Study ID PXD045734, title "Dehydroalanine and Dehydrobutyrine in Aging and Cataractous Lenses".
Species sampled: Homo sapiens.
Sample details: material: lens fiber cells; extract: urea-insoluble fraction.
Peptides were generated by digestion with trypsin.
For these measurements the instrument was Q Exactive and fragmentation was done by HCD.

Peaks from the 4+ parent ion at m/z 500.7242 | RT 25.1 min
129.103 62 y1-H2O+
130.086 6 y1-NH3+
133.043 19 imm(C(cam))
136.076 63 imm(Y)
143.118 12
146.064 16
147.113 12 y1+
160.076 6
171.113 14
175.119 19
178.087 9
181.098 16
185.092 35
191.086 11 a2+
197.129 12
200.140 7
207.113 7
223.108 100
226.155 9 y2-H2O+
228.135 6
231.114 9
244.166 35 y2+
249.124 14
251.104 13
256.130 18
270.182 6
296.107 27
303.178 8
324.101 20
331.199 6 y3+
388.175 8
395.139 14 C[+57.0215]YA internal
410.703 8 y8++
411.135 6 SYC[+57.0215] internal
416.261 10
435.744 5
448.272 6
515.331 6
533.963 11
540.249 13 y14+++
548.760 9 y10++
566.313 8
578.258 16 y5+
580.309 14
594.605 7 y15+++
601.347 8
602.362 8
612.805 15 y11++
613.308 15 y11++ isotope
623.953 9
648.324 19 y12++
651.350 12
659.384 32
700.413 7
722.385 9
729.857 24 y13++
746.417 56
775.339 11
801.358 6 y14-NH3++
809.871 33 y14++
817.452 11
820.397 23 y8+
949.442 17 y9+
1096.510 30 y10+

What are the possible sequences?
MSYC[+57.0215]YAKFEGGKC[+57.0215]SSPK - 0.99

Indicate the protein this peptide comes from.
Fibrillin-1 (FBN1, P35555), residues 2058 to 2074.

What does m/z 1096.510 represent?
m/z 1096.510 corresponds to y10+, i.e. the last 10 residues (FEGGKCSSPK), charge 1+.